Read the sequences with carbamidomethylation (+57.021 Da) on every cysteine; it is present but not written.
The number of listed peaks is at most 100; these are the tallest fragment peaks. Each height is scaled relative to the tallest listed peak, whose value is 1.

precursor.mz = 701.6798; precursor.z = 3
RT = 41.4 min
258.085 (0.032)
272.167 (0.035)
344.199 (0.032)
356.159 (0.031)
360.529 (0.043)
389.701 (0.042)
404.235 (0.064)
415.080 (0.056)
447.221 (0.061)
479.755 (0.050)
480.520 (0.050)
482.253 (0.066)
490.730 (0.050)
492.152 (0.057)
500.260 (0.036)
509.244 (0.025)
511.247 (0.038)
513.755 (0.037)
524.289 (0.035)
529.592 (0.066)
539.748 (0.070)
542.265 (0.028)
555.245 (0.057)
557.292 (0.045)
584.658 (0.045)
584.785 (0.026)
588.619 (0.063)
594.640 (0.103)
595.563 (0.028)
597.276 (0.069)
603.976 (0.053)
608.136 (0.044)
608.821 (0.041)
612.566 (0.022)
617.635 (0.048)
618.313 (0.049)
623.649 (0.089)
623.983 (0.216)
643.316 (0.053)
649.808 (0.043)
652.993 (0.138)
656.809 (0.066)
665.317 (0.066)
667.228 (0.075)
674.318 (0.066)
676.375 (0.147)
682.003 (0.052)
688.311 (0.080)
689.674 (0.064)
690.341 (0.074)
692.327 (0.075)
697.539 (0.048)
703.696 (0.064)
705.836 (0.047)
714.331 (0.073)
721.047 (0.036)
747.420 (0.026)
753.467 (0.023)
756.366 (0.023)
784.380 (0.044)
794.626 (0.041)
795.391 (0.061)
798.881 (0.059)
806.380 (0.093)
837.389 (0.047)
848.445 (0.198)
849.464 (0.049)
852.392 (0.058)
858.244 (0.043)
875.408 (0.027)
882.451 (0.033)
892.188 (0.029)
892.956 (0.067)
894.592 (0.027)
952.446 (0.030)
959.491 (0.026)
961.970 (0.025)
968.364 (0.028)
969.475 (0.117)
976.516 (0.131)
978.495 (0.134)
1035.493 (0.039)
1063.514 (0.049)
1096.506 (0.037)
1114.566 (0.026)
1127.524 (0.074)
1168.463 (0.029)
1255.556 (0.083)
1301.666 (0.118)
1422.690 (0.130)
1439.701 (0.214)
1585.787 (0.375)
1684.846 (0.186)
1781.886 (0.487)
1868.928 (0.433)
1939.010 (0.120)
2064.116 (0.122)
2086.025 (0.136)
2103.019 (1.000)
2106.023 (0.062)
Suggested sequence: FSSPVFHSTHQTAYLQPR (prob. 99%)
Mods: none; Elemental formula: C96H139N27O27; Backbone bonds with an ion: 12 of 17; Observed mass: 2102.018 Da
Peak labels: {"272.167": "y2", "479.755": "y8-H2O²⁺", "500.260": "b5-H2O", "557.292": "y9²⁺", "594.640": "y15³⁺", "623.649": "y16³⁺", "665.317": "b6", "676.375": "y5", "705.836": "b13-NH3²⁺", "714.331": "b13²⁺", "747.420": "y6", "784.380": "b7-H2O", "882.451": "y15-H2O²⁺", "959.491": "y8-NH3", "969.475": "y17-H2O²⁺", "976.516": "y8", "978.495": "y17²⁺", "1127.524": "b10", "1301.666": "y11", "1585.787": "y13", "1684.846": "y14", "1781.886": "y15", "1868.928": "y16", "2103.019": "precursor"}

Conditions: The sample comes from Zeuxo ezoensis. The peptides come from proteins digested with trypsin. Source instrument: timsTOF Pro.